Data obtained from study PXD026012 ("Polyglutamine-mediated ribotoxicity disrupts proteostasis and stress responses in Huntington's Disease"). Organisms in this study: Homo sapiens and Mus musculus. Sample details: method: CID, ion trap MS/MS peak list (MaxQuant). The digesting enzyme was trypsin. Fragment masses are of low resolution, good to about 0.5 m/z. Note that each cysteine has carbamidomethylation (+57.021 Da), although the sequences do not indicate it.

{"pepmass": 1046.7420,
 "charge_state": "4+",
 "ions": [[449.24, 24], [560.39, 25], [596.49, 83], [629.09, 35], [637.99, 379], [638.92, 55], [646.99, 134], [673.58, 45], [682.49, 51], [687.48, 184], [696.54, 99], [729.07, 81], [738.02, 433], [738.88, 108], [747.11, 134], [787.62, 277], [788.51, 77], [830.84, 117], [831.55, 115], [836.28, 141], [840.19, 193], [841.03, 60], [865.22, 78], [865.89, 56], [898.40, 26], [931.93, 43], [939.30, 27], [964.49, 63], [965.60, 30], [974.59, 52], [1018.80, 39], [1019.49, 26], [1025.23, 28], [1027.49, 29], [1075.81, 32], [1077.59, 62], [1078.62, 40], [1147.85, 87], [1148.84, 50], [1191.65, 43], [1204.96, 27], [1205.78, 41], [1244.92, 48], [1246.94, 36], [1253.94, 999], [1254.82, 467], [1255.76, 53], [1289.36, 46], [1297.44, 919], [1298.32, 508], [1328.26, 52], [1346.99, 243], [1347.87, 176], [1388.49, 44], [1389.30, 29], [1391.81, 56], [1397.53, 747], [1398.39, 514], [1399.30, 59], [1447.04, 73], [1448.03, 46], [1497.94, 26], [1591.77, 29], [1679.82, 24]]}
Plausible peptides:
  TN[Ammonia-loss]HIGHTGYLNTVTVSPDGSLCASGGKDGQAMLWDLNEGK (confidence 55%)
  TNHIGHTGYLN[Ammonia-loss]TVTVSPDGSLCASGGKDGQAMLWDLNEGK (confidence 10%)
The doubt is over which residue is modified.
Fragment annotation, assuming the first: [(1253.94, "y24 2+"), (1297.44, "y25 2+"), (1397.53, "y27 2+"), (1346.99, "y26 2+ or b39 3+"), (840.19, "b16 2+"), (687.48, "b13-H2O 2+"), (836.28, "y24 3+"), (646.99, "b12 2+"), (747.11, "b14 2+"), (831.55, "y15 2+"), (696.54, "b13 2+"), (1147.85, "y22 2+ or y33 3+"), (596.49, "b11 2+"), (964.49, "b9"), (1077.59, "b10"), (1391.81, "b13"), (1191.65, "b11"), (1078.62, "b10 M+1"), (1075.81, "y20 2+"), (965.60, "b9 M+1"), (1591.77, "b15"), (1204.96, "y23 2+"), (560.39, "y5"), (449.24, "b4")]